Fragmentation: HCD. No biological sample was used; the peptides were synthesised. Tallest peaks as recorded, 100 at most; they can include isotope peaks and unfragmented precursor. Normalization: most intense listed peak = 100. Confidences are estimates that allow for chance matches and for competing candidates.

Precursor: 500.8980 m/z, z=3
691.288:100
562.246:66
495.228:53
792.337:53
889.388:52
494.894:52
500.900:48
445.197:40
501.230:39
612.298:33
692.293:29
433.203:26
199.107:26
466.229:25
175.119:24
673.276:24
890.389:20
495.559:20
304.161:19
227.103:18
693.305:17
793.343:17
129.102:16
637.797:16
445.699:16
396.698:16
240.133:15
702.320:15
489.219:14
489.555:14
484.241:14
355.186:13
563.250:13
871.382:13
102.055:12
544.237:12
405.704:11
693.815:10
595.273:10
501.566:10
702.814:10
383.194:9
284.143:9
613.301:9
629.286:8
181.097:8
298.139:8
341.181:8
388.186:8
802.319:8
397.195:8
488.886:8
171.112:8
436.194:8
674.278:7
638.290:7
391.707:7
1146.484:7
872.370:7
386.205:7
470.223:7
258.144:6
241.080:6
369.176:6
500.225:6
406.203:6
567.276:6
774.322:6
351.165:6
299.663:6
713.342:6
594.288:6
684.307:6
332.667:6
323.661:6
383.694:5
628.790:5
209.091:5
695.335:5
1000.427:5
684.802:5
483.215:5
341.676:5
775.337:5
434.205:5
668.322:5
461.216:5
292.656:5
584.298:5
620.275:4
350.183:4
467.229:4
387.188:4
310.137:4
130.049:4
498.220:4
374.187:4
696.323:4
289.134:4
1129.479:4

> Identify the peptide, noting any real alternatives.
PEKEQPTEEEER (confidence 0.99)

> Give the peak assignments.
- 175.119: y1
- 304.161: y2
- 433.203: y3
- 562.246: y4
- 691.288: y5
- 792.337: y6
- 889.388: y7
- 445.197: y7++
- 1146.484: y9
- 637.797: y10++
- 702.320: y11++
- 227.103: b2
- 484.241: b4
- 612.298: b5
- 405.704: b7++
- 470.223: b8++
- 544.237: y4-H2O
- 673.276: y5-H2O
- 774.322: y6-H2O
- 871.382: y7-H2O
- 872.370: y7-NH3
- 436.194: y7-H2O++
- 1000.427: y8-NH3
- 628.790: y10-H2O++
- 629.286: y10-NH3++
- 693.305: y11-H2O++
- 209.091: b2-H2O
- 466.229: b4-H2O
- 594.288: b5-H2O
- 595.273: b5-NH3
- 298.139: b5-NH3++
- 396.698: b7-H2O++
- 461.216: b8-H2O++
- 199.107: a2
- 494.894: prec-H2O+++
- 500.900: prec+++
- 240.133: EK-H2O internal
- 258.144: EK internal
- 369.176: EKE-H2O internal
- 386.205: KEQ internal
- 387.188: EKE internal
- 102.055: imm(E)
- 406.203: b7++ 13C
- 434.205: y3 13C
- 445.699: y7++ 13C
- 467.229: b4-H2O 13C
- 495.228: prec-H2O+++ 13C
- 495.559: prec-H2O+++ 13C2
- 501.230: prec+++ 13C
- 501.566: prec+++ 13C2
- 563.250: y4 13C
- 613.301: b5 13C
- 674.278: y5-H2O 13C
- 692.293: y5 13C
- 793.343: y6 13C
- 890.389: y7 13C

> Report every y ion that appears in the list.
y1, y2, y3, y4, y5, y6, y7, y9, y10 and y11.

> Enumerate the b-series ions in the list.
b2, b4, b5, b7 and b8.

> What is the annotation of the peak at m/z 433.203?
At m/z 433.203 the ion is y3, which denotes the last 3 residues (EER), charge 1+.